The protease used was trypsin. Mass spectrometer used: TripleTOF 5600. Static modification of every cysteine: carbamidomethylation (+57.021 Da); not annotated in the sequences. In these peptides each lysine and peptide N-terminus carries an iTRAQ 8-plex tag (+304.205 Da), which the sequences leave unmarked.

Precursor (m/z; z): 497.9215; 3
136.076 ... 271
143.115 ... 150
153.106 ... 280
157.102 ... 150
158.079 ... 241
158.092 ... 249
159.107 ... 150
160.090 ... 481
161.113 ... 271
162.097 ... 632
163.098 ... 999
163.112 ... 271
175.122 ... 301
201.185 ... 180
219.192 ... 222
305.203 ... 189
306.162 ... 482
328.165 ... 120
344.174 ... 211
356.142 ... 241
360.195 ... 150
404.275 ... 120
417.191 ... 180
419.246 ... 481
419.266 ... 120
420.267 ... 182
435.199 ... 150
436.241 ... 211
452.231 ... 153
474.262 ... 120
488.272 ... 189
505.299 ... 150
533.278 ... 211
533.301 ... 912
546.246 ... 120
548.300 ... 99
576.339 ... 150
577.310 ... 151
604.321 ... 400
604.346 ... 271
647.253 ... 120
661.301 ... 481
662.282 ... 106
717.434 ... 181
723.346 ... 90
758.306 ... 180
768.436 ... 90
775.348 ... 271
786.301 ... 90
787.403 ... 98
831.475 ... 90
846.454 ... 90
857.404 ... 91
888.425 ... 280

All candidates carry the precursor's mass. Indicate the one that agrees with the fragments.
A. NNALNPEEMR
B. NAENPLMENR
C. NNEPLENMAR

A - NNALNPEEMR. Matched b and y fragment ions: 9 for A, 1 for B and 2 for C.

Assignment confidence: almost certain, 99%
Labelled peaks:
| m/z | ion |
|---|---|
| 158.092 | y1-NH3 |
| 175.122 | y1 |
| 306.162 | y2 |
| 417.191 | y3-H2O |
| 419.266 | b1 |
| 435.199 | y3 |
| 505.299 | a2 |
| 533.301 | b2 |
| 546.246 | y4-H2O |
| 576.339 | a3 |
| 604.346 | b3 |
| 661.301 | y5 |
| 717.434 | b4 |
| 758.306 | y6-NH3 |
| 775.348 | y6 |
| 831.475 | b5 |
| 888.425 | y7 |